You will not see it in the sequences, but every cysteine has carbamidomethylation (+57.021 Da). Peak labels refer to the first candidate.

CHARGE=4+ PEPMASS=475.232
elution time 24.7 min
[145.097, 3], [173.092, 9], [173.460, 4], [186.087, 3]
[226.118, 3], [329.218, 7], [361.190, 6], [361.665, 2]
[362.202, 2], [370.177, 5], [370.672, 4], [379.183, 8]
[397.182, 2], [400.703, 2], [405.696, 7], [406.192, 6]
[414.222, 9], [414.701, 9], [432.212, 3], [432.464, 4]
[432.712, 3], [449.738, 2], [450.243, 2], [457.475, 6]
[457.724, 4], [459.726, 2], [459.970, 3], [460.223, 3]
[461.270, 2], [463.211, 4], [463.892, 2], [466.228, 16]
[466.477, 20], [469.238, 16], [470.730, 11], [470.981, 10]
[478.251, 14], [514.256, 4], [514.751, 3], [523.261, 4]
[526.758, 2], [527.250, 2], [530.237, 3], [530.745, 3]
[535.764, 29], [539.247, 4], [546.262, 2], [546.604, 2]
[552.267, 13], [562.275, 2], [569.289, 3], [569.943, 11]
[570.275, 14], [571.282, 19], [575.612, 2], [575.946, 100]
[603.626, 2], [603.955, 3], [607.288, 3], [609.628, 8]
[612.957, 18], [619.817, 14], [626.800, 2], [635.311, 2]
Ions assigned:
| m/z | ion |
|---|---|
| 362.202 | y4 |
| 461.270 | y5 |
| 414.222 | y9 2+ |
| 449.738 | y10 2+ |
| 478.251 | y11 2+ |
| 535.764 | y12 2+ |
| 571.282 | y13 2+ |
| 635.311 | y14 2+ |
| 514.256 | y16 3+ |
| 552.267 | y17 3+ |
| 575.946 | y18 3+ |
| 432.212 | y18 4+ |
| 609.628 | y19 3+ |
| 457.475 | y19 4+ |
| 173.092 | b2 |
| 379.183 | b7 2+ |
| 414.701 | b8 2+ |
| 526.758 | y12-H2O 2+ |
| 527.250 | y12-NH3 2+ |
| 562.275 | y13-H2O 2+ |
| 626.800 | y14-NH3 2+ |
| 226.118 | b3-H2O |
| 370.177 | b7-H2O 2+ |
| 370.672 | b7-NH3 2+ |
| 405.696 | b8-H2O 2+ |
| 406.192 | b8-NH3 2+ |
| 463.211 | b9-H2O 2+ |
| 145.097 | a2 |
| 470.730 | precursor-H2O 4+ |
| 470.981 | precursor-NH3 4+ |
| 186.087 | AN internal |
| 432.464 | y18 4+ M+1 |
| 432.712 | y18 4+ M+2 |
| 450.243 | y10 2+ M+1 |
| 457.724 | y19 4+ M+1 |
Top hit: ATANRN[+0.9840]QADGAGTAHVSAGK (confidence 50%); else ATAN[+0.9840]RNQADGAGTAHVSAGK (confidence 45%)
Too few site-determining ions to place the modification firmly.

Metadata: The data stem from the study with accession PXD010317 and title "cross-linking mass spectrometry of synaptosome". Sample source (organism): Mus musculus. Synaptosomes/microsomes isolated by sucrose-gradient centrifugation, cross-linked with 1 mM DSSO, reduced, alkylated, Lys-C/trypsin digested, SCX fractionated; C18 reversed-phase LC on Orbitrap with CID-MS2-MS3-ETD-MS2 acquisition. The digest was prepared with trypsin. The measurements used LTQ Orbitrap Elite as the mass spectrometer and CID for fragmentation.